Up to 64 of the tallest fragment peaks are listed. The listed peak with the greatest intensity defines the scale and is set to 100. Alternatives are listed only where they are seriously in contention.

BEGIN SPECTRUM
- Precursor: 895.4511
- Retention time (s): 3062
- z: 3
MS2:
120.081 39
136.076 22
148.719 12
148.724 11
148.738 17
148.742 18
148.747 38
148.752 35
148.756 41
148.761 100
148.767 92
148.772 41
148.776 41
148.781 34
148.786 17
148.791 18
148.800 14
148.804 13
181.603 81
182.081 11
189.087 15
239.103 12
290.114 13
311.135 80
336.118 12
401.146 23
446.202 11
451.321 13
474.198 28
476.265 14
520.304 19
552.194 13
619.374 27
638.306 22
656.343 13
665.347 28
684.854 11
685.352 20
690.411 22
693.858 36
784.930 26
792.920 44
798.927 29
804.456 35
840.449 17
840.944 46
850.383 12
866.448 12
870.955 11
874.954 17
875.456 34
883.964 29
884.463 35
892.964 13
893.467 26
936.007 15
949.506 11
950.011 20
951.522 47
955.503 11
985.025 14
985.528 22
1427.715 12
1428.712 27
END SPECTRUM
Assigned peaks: y1 +Y at 182.081 | y2 +G at 239.103 | b2 +(+304.21)-TN at 520.304 | b3 +V at 619.374 | b4 +A at 690.411 | b5 +N at 804.456 | b6 +F at 951.522 | b10^2+ at 665.347 | b11^2+ +G at 693.858 | b13^2+ +PI at 798.927 | b15^2+ +TS at 892.964 | b16^2+ +I at 949.506 | b17^2+ +A at 985.025 | y3-NH3 at 336.118 | y5-NH3 at 552.194 | b10-H2O^2+ at 656.343 | b11-H2O^2+ at 684.854 | b11-NH3^2+ at 685.352 | b14-H2O^2+ at 840.449 | b14-NH3^2+ at 840.944 | b15-H2O^2+ at 883.964 | immonium F at 120.081 | immonium Y at 136.076 | b15-H2O^2+ isotope at 884.463 | b15^2+ isotope at 893.467 | b16^2+ isotope at 950.011 | b17^2+ isotope at 985.528
Suggested sequence: (+304.21)-TNVANFPGHSGPITSIAFSENGY
Certainty: 0.99
PTMs: a TMTpro tag on the N-terminus | Chemical formula: C114[13C]7H179N29[15N]2O38 | Calculated mass: 2683.3203 Da | Error: +4.2 ppm | Share of listed intensity explained: 37% | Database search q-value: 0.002 | Protein: Pre-mRNA-processing factor 19 (Prpf19, Q99KP6) | Protein positions: 383-405 | Protein's organism: Mus musculus | Precursor neutral mass: 2683.331 Da | Cleavage: one end was not made by the enzyme

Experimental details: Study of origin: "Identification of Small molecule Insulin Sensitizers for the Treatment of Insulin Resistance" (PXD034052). The origin of the sample is Mus musculus. The sample: multiplex: pooled TMTpro-16plex channels of mixed experimental conditions. Protein cleavage by trypsin. Setup: Orbitrap Eclipse, HCD.